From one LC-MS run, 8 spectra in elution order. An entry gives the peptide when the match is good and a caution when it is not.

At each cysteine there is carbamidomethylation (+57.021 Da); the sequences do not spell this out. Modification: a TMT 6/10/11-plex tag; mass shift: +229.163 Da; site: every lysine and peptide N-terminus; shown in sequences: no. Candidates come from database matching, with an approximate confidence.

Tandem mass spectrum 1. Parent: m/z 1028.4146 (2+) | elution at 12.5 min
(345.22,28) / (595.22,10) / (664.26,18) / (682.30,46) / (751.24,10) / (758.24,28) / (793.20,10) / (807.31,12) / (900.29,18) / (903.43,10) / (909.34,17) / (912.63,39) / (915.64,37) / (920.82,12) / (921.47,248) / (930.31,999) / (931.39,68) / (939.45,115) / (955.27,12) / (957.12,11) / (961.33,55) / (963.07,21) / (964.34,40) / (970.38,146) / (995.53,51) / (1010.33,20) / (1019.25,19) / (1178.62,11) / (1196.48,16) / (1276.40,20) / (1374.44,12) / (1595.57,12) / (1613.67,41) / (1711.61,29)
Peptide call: DSYS(ph)SSRS(ph)DLYSSGR
Match confidence: long shot
Alternative assignments: DSYSS(ph)SRSDLYSS(ph)GR (long shot); DSYSS(ph)SRSDLYS(ph)SGR (long shot); DSYS(ph)SS(ph)RSDLYSSGR (long shot)
Labelled peaks, taking the likeliest candidate: 345.22: b1 | 664.26: b4-H3PO4 | 682.30: y6 | 751.24: b5-H3PO4 | 964.34: y8 | 1196.48: y11-H3PO4 | 1276.40: b9-H3PO4 | 1374.44: b9 | 1613.67: y14-H3PO4 | 1711.61: y14

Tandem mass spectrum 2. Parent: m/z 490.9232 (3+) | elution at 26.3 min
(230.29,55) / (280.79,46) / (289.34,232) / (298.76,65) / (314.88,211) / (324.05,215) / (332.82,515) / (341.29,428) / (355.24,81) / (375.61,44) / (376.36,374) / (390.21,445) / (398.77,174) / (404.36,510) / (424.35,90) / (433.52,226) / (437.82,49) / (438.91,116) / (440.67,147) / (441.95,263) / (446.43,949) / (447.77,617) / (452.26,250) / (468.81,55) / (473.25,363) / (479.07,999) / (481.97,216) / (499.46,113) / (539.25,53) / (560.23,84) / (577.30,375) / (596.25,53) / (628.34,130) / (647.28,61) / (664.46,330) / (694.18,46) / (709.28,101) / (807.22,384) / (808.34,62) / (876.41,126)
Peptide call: EAS(ph)PLSSNK
Match confidence: near certain
Elemental formula: C54[13C]8H106N13[15N]2O23P; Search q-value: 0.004; Protein: Zinc finger protein 711 (ZNF711, Q9Y462); Location: 457-465; Species: Homo sapiens
Labelled peaks: 289.34: y3 2+ | 298.76: b4-H3PO4 2+ | 332.82: y4 2+ | 355.24: b5-H3PO4 2+ | 376.36: y1 | 398.77: b6-H3PO4 2+ | 404.36: b5 2+ | 437.82: y6 2+ | 438.91: b6-H2O 2+ | 447.77: b6 2+ | 499.46: b8-H3PO4 2+ | 539.25: b8-H2O 2+ | 560.23: y3-NH3 | 577.30: y3 | 596.25: b4-H3PO4 | 647.28: y4-NH3 | 664.46: y4 | 694.18: b4 | 709.28: b5-H3PO4 | 807.22: b5 | 808.34: b5 M+1 | 876.41: b6-H2O

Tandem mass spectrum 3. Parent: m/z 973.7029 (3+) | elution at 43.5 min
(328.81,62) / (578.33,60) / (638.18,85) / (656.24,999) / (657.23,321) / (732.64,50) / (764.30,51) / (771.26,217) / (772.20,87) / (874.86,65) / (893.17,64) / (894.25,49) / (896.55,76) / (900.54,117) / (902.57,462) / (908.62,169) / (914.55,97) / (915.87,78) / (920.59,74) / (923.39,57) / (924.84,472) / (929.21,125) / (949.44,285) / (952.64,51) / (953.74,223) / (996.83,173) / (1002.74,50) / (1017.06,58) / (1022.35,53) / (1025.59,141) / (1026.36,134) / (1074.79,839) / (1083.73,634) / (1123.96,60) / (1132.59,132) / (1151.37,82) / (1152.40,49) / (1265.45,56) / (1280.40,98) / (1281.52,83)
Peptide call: NYAGEEEEEGS(ph)GSS(ph)EGFDPPATDR
Match confidence: toss-up
Alternative assignments: NYAGEEEEEGSGS(ph)S(ph)EGFDPPATDR (long shot); NYAGEEEEEGS(ph)GS(ph)SEGFDPPATDR (long shot)
Protein: Y-box-binding protein 3 (YBX3, P16989); Location: 191-214; Species: Homo sapiens
Labelled peaks, taking the likeliest candidate: 328.81: y6 2+ | 578.33: b3 | 638.18: y6-H2O | 656.24: y6 | 657.23: y6 M+1 | 764.30: b5 | 771.26: y7 | 772.20: y7 M+1 | 893.17: b6 | 900.54: y17-H3PO4 2+ | 908.62: b14 2+ | 949.44: y17 2+ | 952.64: b16-H3PO4 2+ | 1022.35: b7 | 1025.59: b17-H3PO4 2+ | 1074.79: b17 2+ | 1083.73: b18-H3PO4 2+ | 1132.59: b18 2+ | 1151.37: b8 | 1152.40: b8 M+1 | 1280.40: b9 | 1281.52: b9 M+1

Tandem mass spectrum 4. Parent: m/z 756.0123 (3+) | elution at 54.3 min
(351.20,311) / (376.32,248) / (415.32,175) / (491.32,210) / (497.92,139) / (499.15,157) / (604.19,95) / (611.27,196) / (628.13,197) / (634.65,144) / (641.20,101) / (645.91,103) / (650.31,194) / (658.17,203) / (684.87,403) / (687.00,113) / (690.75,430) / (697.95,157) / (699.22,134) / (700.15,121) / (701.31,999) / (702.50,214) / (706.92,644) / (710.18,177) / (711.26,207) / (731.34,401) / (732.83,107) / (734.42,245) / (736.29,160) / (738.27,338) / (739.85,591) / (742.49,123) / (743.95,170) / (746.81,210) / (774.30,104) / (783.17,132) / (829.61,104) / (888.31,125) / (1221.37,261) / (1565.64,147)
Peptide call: TELNS(ph)S(ph)AESEQPLDK
Match confidence: toss-up
Alternative assignments: TELNSS(ph)AES(ph)EQPLDK (long shot); T(ph)ELNSS(ph)AESEQPLDK (long shot)
Protein: PAX3- and PAX7-binding protein 1 (PAXBP1, Q9Y5B6); Location: 150-164; Species: Homo sapiens
Labelled peaks, taking the likeliest candidate: 351.20: y4 2+ | 376.32: y1 | 415.32: y5 2+ | 491.32: y2 | 497.92: b7-H3PO4 2+ | 604.19: y3 | 611.27: b8 2+ | 645.91: b9-H2O 2+ | 697.95: y10-H2O 2+ | 701.31: y4 | 702.50: y4 M+1 | 706.92: y10 2+ | 710.18: b10-H2O 2+ | 734.42: b11-H3PO4 2+ | 774.30: b11-H2O 2+ | 783.17: b11 2+ or b12-H3PO4 2+ | 829.61: y5 | 888.31: b13 2+ | 1221.37: b8 | 1565.64: b11

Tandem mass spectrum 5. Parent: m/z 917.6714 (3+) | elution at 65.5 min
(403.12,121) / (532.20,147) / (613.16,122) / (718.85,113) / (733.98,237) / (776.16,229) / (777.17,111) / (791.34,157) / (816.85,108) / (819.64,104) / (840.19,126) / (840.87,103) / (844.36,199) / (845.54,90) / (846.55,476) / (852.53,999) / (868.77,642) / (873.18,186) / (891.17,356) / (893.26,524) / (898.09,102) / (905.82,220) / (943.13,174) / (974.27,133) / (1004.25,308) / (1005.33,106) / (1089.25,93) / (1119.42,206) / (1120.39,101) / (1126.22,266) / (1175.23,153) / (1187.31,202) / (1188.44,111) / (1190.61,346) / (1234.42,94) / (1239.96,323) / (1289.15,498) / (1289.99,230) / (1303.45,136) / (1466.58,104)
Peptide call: GYYYDLDDS(ph)YDES(ph)DEEEVR
Match confidence: near certain
Elemental formula: C109[13C]4H158N23[15N]O52P2; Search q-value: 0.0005; Protein: Genetic suppressor element 1 (GSE1, Q14687); Location: 754-772; Species: Homo sapiens
Labelled peaks: 403.12: y3 | 532.20: y4 | 613.16: b3 | 733.98: b10-H3PO4 2+ | 776.16: y6 or b4 | 791.34: b11-H3PO4 2+ | 816.85: y12 2+ | 840.19: b11 2+ | 873.18: b5-H2O | 891.17: b5 | 943.13: y7 | 974.27: y8-H3PO4 | 1004.25: b6 | 1005.33: b6 M+1 | 1089.25: y9-H3PO4 | 1119.42: b7 | 1120.39: b7 M+1 | 1126.22: b16-H3PO4 2+ | 1175.23: b16 2+ | 1187.31: y9 | 1188.44: y9 M+1 | 1190.61: b17-H3PO4 2+ | 1234.42: b8 | 1289.15: b18 2+ | 1303.45: b9-H3PO4 | 1466.58: b10-H3PO4

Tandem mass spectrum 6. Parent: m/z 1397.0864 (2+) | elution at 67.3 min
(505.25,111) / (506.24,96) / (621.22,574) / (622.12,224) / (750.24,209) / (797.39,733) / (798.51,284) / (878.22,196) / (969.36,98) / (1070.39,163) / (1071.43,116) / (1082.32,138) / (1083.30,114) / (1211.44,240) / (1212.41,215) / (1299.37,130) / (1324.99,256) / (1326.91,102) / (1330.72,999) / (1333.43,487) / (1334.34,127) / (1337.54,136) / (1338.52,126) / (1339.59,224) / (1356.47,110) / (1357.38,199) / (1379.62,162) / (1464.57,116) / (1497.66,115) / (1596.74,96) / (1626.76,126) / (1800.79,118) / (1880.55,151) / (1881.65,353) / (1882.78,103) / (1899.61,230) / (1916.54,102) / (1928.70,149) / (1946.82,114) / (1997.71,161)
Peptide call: FEDEGAGFEES(ph)SETGDYEEK
Match confidence: toss-up
Alternative assignments: FEDEGAGFEESS(ph)ETGDYEEK (long shot); FEDEGAGFEESSET(ph)GDYEEK (long shot)
Protein: Microtubule-associated protein 1B (MAP1B, P46821); Location: 926-945; Species: Homo sapiens
Labelled peaks, taking the likeliest candidate: 505.25: y2 | 506.24: b2 | 621.22: b3 | 622.12: b3 M+1 | 750.24: b4 | 797.39: y4 | 798.51: y4 M+1 | 878.22: b6 | 969.36: y6 | 1070.39: y7 | 1071.43: y7 M+1 | 1082.32: b8 | 1083.30: b8 M+1 | 1211.44: b9 | 1212.41: b9 M+1 | 1881.65: b15 | 1882.78: b15 M+1

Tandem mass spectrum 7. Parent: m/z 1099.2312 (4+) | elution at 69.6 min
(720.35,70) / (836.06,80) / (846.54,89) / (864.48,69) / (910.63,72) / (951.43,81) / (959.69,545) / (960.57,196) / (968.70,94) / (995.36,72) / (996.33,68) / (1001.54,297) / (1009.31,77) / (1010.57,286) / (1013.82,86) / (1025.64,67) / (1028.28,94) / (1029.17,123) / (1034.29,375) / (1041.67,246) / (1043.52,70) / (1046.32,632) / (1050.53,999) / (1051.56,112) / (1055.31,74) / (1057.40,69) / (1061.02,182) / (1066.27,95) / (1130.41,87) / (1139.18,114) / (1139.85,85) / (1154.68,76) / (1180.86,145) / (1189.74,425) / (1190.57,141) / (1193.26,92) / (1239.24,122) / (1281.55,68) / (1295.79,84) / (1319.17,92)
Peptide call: QIS(ph)YNYSDLDQSNVTEET(ph)PEGEEHHPVADTENK
Match confidence: long shot
Alternative assignments: QIS(ph)YNYSDLDQS(ph)NVTEETPEGEEHHPVADTENK (long shot); QIS(ph)YNYS(ph)DLDQSNVTEETPEGEEHHPVADTENK (long shot); QISYNYS(ph)DLDQSNVTEET(ph)PEGEEHHPVADTENK (long shot)
Labelled peaks, taking the likeliest candidate: 720.35: y4 | 846.54: y13 2+ | 959.69: y15 2+ | 1239.24: b18 2+ | 1295.79: b9-H3PO4

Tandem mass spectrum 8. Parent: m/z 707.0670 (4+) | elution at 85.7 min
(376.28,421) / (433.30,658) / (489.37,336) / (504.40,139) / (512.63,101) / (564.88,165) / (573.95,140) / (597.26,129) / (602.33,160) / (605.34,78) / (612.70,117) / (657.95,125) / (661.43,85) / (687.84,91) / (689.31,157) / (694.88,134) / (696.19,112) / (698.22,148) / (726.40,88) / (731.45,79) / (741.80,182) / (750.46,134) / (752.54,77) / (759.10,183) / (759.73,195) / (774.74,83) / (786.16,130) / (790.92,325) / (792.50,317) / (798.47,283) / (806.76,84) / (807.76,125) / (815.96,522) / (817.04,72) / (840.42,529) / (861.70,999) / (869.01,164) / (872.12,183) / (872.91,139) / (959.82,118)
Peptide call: GDS(ph)EEAS(ph)GAEEEVGTVAAAATAGK
Match confidence: very likely
Elemental formula: C104[13C]8H185N27[15N]2O51P2; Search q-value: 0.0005; Protein: Sal-like protein 2 (SALL2, Q9Y467); Location: 800-823; Species: Homo sapiens
Labelled peaks: 376.28: y1 | 433.30: y2 | 504.40: y3 | 573.95: y11 2+ | 605.34: y4 | 687.84: y13 2+ | 698.22: b4 | 741.80: b12-H3PO4 2+ | 752.54: y14 2+ | 790.92: b12 2+ | 840.42: b13 2+ | 869.01: b14 2+ | 959.82: b16-H2O 2+

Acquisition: The sample comes from Homo sapiens. The study examines how short (3 h) amino acid withdrawal remodels the phosphoproteome of cytosolic and nuclear fractions of HEK293T cells. Fractionated samples from fed and starved cells were combined by TMT labelling, enriched for phosphopeptides and split into high-pH fractions. Experimental condition: strain: HEK293T; material: cells; extract: phosphopeptide enrichment (Fe-NTA); fraction: 2. The proteins were cleaved with trypsin. Instrument: Orbitrap Fusion Lumos, CID. Fragment m/z values are accurate only to about 0.5.